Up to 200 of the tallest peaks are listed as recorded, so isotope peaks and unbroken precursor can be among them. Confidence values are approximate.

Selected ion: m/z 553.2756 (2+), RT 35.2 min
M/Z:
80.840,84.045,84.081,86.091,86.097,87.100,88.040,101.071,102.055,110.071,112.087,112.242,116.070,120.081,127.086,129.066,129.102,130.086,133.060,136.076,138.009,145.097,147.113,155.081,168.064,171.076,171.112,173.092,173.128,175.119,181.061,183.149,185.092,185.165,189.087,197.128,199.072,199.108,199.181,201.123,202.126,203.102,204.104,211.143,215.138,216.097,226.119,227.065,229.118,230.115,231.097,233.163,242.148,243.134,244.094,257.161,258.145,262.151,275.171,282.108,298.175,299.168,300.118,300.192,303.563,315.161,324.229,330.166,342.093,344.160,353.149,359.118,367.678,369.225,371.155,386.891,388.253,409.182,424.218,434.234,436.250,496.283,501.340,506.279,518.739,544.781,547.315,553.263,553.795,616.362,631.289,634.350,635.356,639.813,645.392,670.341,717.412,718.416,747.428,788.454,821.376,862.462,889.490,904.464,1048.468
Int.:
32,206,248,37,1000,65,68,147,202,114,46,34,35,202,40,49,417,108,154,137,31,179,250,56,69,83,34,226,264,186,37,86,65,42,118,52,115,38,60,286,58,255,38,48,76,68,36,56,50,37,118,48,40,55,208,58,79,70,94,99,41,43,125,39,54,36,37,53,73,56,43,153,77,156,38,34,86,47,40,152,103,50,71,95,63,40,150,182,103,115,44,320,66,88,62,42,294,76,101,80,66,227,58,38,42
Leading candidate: DQDLSISATR (very high, 99%)
PTMs: none
Chemical formula: C44H76N14O19
Bonds covered: 6 of 9
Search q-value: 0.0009
Species: Bos taurus
Neutral mass: 1104.537 Da
Assigned peaks: 175.119: y1, 434.234: y4, 547.315: y5, 634.350: y6, 747.428: y7, 862.462: y8, 244.094: b2, 359.118: b3, 227.065: b2-NH3, 342.093: b3-NH3, 88.040: a1, 216.097: a2, 84.045: imm Q-NH3, 86.097: imm L/I, 101.071: imm Q, 112.087: imm R-NH3, 87.100: imm L/I M+1, 635.356: y6 M+1

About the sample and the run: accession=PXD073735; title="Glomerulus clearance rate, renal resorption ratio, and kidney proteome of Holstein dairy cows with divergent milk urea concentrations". Sample origin: Bos taurus. Sample conditions: strain: German Holstein; material: kidney cortex and medulla; medium: total mixed ration, 15% crude protein. Digest: trypsin. Instrument | Q Exactive HF.